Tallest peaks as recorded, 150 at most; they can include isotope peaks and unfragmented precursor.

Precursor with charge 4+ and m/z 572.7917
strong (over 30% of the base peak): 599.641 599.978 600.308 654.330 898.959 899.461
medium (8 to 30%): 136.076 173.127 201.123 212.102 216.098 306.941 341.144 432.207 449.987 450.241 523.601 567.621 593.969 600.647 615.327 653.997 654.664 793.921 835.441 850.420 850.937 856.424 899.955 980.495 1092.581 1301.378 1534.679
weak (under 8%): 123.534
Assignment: LSQYPNENLHSAVTKAC(cam)LSR
Probability: 0.90
Competing matches: none
Modifications: carbamidomethylation on C17
Elemental formula: C97H158N30O32S
Error: -0.1 ppm
Bond coverage: 7 of 19
Protein match: von Willebrand factor A domain-containing protein 8 (VWA8, A3KMH1)
Organism: Homo sapiens
Order not fixed by the main ion series: L1-S2, N6-L9, S11-V13, T14-R20
Marked peaks: [(136.076, "Imm-Y"), (173.127, "a2"), (201.123, "b2"), (212.102, "int PN"), (216.098, "int SQ"), (341.144, "int PNE"), (599.641, "y16³⁺"), (599.978, "y16³⁺ M+1"), (600.308, "y16³⁺ M+2"), (600.647, "y16³⁺ M+3"), (615.327, "y11²⁺"), (653.997, "y17³⁺"), (654.330, "y17³⁺ M+1"), (654.664, "y17³⁺ M+2"), (835.441, "y7"), (850.420, "y15²⁺"), (898.959, "y16²⁺"), (899.461, "y16²⁺ M+1"), (899.955, "y16²⁺ M+2"), (980.495, "y17²⁺"), (1092.581, "y10")]

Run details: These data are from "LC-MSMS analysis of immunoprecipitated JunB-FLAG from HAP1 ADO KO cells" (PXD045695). The sample comes from Homo sapiens. Recorded for this sample: strain: HAP1; material: cells; genotype: ADO knockout, transfected with JUNB-FLAG plasmid; health: chronic myelogenous leukemia derived cell line; treatment: non-targeting control siRNA; dose: 25 nM siRNA; medium: IMDM; extract: JUNB-FLAG immunoprecipitation (Flag-Trap), Arg-C digest. Mass spectrometer Orbitrap Eclipse, fragmentation HCD.